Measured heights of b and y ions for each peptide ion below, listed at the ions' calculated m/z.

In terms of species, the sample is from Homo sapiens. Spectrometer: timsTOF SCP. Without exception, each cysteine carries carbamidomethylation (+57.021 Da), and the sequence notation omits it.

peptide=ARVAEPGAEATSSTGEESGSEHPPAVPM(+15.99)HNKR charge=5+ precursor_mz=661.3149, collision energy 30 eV
	376.71 / 57% (b8 2+)
	441.23 / 87% (b9 2+)
	449.24 / 82% (y7 2+)
	476.75 / 60% (b10 2+)
	484.76 / 6% (y8 2+)
	527.29 / 63% (b5)
	554.32 / 35% (y4)
	570.79 / 6% (b12 2+)
	581.81 / 64% (y10 2+)
	650.34 / 66% (y11 2+)
	681.37 / 72% (b7)
	752.40 / 64% (b8)
	798.40 / 67% (y6)
	822.38 / 52% (b17 2+)
	830.40 / 57% (y15 2+)
	881.45 / 48% (b9)
	952.48 / 55% (b10)
	987.96 / 44% (y18 2+)
	1082.00 / 100% (y20 2+)

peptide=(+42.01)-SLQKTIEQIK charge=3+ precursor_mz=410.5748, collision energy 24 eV
	130.60 / 8% (y2 2+)
	300.67 / 100% (b5 2+)
	430.27 / 29% (y7 2+)
	517.30 / 96% (y4)
	600.34 / 57% (b5)
	630.38 / 73% (y5)
	713.42 / 46% (b6)
	731.43 / 76% (y6)

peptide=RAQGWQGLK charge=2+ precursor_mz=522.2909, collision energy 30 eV
	260.20 / 57% (y2)
	317.22 / 77% (y3)
	356.20 / 48% (b3)
	413.23 / 88% (b4)
	445.28 / 39% (y4)
	599.30 / 72% (b5)
	688.38 / 40% (y6)
	727.36 / 65% (b6)
	784.38 / 100% (b7)
	816.44 / 66% (y7)
	887.47 / 44% (y8)
	897.47 / 70% (b8)

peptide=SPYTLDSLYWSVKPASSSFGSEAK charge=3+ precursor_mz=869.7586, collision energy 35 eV
	348.16 / 65% (b3)
	449.20 / 55% (b4)
	450.21 / 58% (y9 2+)
	562.29 / 100% (b5)
	598.30 / 89% (y12 2+)
	764.35 / 54% (b7)
	770.89 / 92% (b13 2+)
	784.39 / 55% (y15 2+)
	865.92 / 84% (y16 2+)
	877.43 / 56% (b8)
	970.45 / 75% (y10)
	1023.49 / 36% (y19 2+)
	1067.50 / 64% (y11)
	1080.04 / 67% (y20 2+)
	1131.04 / 58% (b21 2+)
	1212.09 / 78% (y22 2+)

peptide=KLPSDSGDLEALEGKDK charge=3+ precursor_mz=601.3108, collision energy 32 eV
	345.20 / 100% (y6 2+)
	447.26 / 19% (y4)
	541.30 / 53% (b5)
	557.27 / 12% (b11 2+)
	576.30 / 42% (y5)
	689.38 / 90% (y6)
	732.35 / 25% (y14 2+)
	760.42 / 84% (y7)
	780.87 / 68% (y15 2+)
	800.38 / 31% (b8)
	828.41 / 67% (b16 2+)
	837.42 / 53% (y16 2+)
	889.46 / 37% (y8)
	1042.51 / 28% (b10)